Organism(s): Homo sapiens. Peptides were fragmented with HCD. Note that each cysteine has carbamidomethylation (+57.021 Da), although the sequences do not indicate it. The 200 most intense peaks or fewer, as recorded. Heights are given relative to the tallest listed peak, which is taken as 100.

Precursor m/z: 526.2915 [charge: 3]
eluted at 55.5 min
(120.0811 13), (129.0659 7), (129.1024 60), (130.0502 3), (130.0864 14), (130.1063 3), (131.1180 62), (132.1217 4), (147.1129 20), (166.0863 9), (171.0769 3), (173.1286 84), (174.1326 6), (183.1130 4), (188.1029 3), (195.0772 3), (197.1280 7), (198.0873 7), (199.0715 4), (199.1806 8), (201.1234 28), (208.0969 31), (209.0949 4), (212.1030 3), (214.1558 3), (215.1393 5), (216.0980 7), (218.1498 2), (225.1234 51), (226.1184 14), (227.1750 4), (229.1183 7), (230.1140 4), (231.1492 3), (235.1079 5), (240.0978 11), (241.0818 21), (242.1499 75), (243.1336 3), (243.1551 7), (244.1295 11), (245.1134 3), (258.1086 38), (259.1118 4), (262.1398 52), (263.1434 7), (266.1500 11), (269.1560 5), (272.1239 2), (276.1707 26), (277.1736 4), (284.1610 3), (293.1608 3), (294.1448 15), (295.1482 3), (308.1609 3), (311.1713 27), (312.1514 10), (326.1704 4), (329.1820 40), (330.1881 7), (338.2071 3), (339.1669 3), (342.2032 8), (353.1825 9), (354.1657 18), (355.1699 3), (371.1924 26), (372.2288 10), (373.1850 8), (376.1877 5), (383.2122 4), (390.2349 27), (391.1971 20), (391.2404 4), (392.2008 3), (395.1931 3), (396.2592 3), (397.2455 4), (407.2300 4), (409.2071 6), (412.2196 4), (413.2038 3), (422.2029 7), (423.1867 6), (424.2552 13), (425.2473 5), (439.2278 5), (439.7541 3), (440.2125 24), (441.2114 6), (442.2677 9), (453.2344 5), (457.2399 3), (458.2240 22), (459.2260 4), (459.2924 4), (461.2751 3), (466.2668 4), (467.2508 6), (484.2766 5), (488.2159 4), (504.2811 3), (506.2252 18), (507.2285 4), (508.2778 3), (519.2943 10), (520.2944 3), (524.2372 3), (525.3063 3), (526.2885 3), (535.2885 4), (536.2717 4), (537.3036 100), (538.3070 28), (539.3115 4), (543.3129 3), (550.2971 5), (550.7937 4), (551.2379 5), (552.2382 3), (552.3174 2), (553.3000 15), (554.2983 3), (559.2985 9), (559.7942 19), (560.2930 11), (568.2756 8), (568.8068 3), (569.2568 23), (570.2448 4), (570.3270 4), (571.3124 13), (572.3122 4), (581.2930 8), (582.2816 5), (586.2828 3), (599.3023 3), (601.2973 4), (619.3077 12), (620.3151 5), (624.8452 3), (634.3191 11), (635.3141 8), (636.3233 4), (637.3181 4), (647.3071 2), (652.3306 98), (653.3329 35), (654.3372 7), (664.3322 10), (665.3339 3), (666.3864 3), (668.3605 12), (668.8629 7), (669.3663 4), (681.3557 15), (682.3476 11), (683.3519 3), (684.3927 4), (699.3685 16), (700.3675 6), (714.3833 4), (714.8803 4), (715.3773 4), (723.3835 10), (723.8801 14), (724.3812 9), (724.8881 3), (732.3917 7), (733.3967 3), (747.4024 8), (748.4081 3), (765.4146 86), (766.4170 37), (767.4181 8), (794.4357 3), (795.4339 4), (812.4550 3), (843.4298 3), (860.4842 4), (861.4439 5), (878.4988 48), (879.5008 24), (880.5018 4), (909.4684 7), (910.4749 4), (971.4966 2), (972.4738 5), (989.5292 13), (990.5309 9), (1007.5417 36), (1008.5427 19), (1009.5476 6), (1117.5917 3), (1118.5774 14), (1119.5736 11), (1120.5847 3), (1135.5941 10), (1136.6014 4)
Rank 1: IQSLQELLDFKDK (99%)
Modified residues: none | Theoretical neutral mass: 1575.8508 Da | Error: +1.2 ppm | Matched intensity: 74% | Cleavages seen: 12 of 12 | From protein: [Pyruvate dehydrogenase (acetyl-transferring)] kinase isozyme 1, mitochondrial (PDK1, Q15118) | Organism: Homo sapiens | Order not shown by the fragments: none
Peaks accounted for: 147.1129 (y1), 262.1398 (y2), 390.2349 (y3), 537.3036 (y4), 269.1560 (y4²⁺), 652.3306 (y5), 765.4146 (y6), 383.2122 (y6²⁺), 878.4988 (y7), 439.7541 (y7²⁺), 1007.5417 (y8), 1135.5941 (y9), 624.8452 (y10²⁺), 668.3605 (y11²⁺), 732.3917 (y12²⁺), 242.1499 (b2), 329.1820 (b3), 442.2677 (b4), 570.3270 (b5), 699.3685 (b6), 812.4550 (b7), 129.1024 (y1-H2O), 130.0864 (y1-NH3), 244.1295 (y2-H2O), 245.1134 (y2-NH3), 372.2288 (y3-H2O), 519.2943 (y4-H2O), 634.3191 (y5-H2O), 747.4024 (y6-H2O), 860.4842 (y7-H2O), 989.5292 (y8-H2O), 1117.5917 (y9-H2O), 1118.5774 (y9-NH3), 559.2985 (y9-H2O²⁺), 559.7942 (y9-NH3²⁺), 723.3835 (y12-H2O²⁺), 723.8801 (y12-NH3²⁺), 225.1234 (b2-NH3), 311.1713 (b3-H2O), 424.2552 (b4-H2O), 552.3174 (b5-H2O), 553.3000 (b5-NH3), 681.3557 (b6-H2O), 682.3476 (b6-NH3), 794.4357 (b7-H2O), 214.1558 (a2), 526.2885 (p³⁺), 173.1286 (int(SL-CO)), 183.1130 (int(SL-H2O)), 188.1029 (int(QS-CO)), 198.0873 (int(QS-H2O)), 199.1806 (int(LL-CO)), 201.1234 (int(SL)), 215.1393 (int(EL-CO)), 216.0980 (int(QS)), 227.1750 (int(LL)), 229.1183 (int(LD)), 230.1140 (int(QE-CO)), 240.0978 (int(QE-H2O)), 243.1336 (int(EL)), 258.1086 (int(QE)), 276.1707 (int(FK)), 342.2032 (int(LLD)), 353.1825 (int(LQE-H2O)), 371.1924 (int(LQE)), 376.1877 (int(LDF)), 391.1971 (int(DFK)), 457.2399 (int(QSLQ)), 458.2240 (int(SLQE)), 484.2766 (int(LQEL)), 504.2811 (int(LDFK)), 506.2252 (int(DFKD)), 120.0811 (F immonium), 130.1063 (y1-H2O+i), 174.1326 (int(SL-CO)+i), 243.1551 (b2+i), 259.1118 (int(QE)+i), 263.1434 (y2+i), 277.1736 (int(FK)+i), 330.1881 (b3+i), 391.2404 (y3+i), 392.2008 (int(DFK)+i), 459.2260 (int(SLQE)+i), 507.2285 (int(DFKD)+i), 520.2944 (y4-H2O+i), 538.3070 (y4+i), 539.3115 (y4+2i), 554.2983 (b5-NH3+i), 560.2930 (y9-NH3²⁺+i), 653.3329 (y5+i), 654.3372 (y5+2i), 668.8629 (y11²⁺+i), 669.3663 (y11²⁺+2i), 683.3519 (b6-NH3+i), 700.3675 (b6+i), 724.3812 (y12-NH3²⁺+i), 724.8881 (y12-NH3²⁺+2i), 748.4081 (y6-H2O+i), 766.4170 (y6+i), 767.4181 (y6+2i), 879.5008 (y7+i), 880.5018 (y7+2i), 990.5309 (y8-H2O+i), 1008.5427 (y8+i), 1009.5476 (y8+2i), 1119.5736 (y9-NH3+i), 1120.5847 (y9-NH3+2i), 1136.6014 (y9+i)